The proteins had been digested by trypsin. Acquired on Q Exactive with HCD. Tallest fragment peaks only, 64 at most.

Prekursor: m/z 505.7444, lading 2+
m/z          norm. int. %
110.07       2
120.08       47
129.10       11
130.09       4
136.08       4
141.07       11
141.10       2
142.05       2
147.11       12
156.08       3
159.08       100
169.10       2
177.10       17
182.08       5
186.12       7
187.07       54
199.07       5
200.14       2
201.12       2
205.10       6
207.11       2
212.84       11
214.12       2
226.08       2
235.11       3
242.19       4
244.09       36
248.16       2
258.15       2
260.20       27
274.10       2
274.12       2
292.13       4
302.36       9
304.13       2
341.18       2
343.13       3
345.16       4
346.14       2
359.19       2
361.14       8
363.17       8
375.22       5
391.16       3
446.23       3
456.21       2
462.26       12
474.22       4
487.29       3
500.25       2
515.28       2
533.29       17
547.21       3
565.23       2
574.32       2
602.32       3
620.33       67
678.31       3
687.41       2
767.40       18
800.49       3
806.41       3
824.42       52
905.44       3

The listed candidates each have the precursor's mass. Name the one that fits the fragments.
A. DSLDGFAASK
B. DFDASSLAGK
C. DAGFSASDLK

Which one? C, DAGFSASDLK.

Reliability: 99%
Fragment annotation:
120.08 imm(F)
129.10 y1-H2O
130.09 y1-NH3
147.11 y1
159.08 a2
177.10 int GF-CO
187.07 b2
205.10 int GF
207.11 int FS-CO
226.08 b3-H2O
235.11 int FS
242.19 y2-H2O
244.09 b3
258.15 y5-H2O++
260.20 y2
274.10 int ASD
274.12 int GFS-H2O
292.13 int GFS
361.14 int SASD
363.17 a4
375.22 y3
391.16 b4
462.26 y4
515.28 y5-H2O
533.29 y5
602.32 y6-H2O
620.33 y6
767.40 y7
806.41 y8-H2O
824.42 y8